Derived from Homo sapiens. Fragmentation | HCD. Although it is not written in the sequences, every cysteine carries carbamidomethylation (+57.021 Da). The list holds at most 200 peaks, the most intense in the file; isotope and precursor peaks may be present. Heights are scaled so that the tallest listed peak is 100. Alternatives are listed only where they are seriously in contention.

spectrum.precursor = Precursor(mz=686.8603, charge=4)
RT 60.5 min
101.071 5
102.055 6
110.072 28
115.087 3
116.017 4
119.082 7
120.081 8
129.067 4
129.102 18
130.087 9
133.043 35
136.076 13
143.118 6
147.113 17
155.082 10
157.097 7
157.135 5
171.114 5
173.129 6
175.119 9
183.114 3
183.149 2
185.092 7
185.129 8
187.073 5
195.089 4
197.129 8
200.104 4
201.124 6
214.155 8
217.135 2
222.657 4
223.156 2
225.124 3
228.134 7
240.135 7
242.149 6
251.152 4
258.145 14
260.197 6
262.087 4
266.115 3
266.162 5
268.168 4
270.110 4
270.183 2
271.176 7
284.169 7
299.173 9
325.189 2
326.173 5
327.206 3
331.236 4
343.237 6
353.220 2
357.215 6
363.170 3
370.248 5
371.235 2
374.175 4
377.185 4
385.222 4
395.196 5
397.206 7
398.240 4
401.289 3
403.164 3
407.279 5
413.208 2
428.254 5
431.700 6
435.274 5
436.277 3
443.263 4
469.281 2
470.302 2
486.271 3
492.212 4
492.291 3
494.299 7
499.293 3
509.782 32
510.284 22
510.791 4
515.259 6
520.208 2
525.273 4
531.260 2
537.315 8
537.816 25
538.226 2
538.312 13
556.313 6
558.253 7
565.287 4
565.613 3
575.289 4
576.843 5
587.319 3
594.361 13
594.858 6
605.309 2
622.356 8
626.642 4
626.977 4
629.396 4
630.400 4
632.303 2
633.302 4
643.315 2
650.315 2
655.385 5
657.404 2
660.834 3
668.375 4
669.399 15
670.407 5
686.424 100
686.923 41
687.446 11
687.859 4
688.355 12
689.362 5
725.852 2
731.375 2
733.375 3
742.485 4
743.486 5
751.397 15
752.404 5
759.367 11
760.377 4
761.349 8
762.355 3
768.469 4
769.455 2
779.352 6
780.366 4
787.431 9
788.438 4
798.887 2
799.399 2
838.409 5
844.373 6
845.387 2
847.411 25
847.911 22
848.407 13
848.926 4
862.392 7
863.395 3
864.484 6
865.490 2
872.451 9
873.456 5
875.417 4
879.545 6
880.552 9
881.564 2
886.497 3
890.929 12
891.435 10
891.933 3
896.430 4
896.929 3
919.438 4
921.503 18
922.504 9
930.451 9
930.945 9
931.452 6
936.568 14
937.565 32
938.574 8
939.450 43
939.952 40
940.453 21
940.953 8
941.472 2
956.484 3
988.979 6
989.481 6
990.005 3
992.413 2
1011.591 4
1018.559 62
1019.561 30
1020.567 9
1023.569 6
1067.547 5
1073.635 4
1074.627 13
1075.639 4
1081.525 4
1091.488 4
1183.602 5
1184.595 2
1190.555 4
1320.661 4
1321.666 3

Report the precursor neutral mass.
2743.412 Da, where the mass equals 4 times (m/z − 1.00728).

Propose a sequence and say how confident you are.
ISGLVAAGVVPSPFEHCHVVTTTTHK (secure)

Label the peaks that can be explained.
imm. E at 102.06, imm. H at 110.07, imm. F at 120.08, y1-H2O at 129.10, y1-NH3 at 130.09, imm. C(cam) at 133.04, y1 at 147.11, a2 at 173.13, b2-H2O at 183.11, int. AAG at 200.10, b2 at 201.12, int. AGV at 228.13, b3-H2O at 240.14, int. VAA at 242.15, b3 at 258.15, y2-H2O at 266.16, int. GLV at 270.18, y2 at 284.17, int. VAAG at 299.17, int. AGVV at 327.21, a4 at 343.24, b4-H2O at 353.22, int. SGLV at 357.22, b4 at 371.24, int. PFE at 374.18, y3 at 385.22, y10+++ at 395.20, b5 at 470.30, y4 at 486.27, y14+++ at 565.29, y5 at 587.32, b7-H2O at 594.36, y16+++ at 626.64, y16+++ 13C at 626.98, y11++ at 660.83, b8 at 669.40, b8 13C at 670.41, b9 at 768.47, y7 at 787.43, y7 13C at 788.44, y13++ at 798.89, y14-H2O++ at 838.41, y14++ at 847.41, y14++ 13C at 847.91, y14++ 13C2 at 848.41, y8 at 886.50, y15++ at 890.93, y15++ 13C at 891.44, y15++ 13C2 at 891.93, y16-H2O++ at 930.45, y16-H2O++ 13C at 930.95, y16-H2O++ 13C2 at 931.45, y16++ at 939.45, y16++ 13C at 939.95, y16++ 13C2 at 940.45, y16++ 13C3 at 940.95, y17++ at 988.98, y17++ 13C at 989.48, y9 at 1023.57, y10 at 1183.60, y11 at 1320.66, y11 13C at 1321.67

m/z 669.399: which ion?
The signal at m/z 669.399 is annotated b8: the first 8 residues (ISGLVAAG), charge 1+.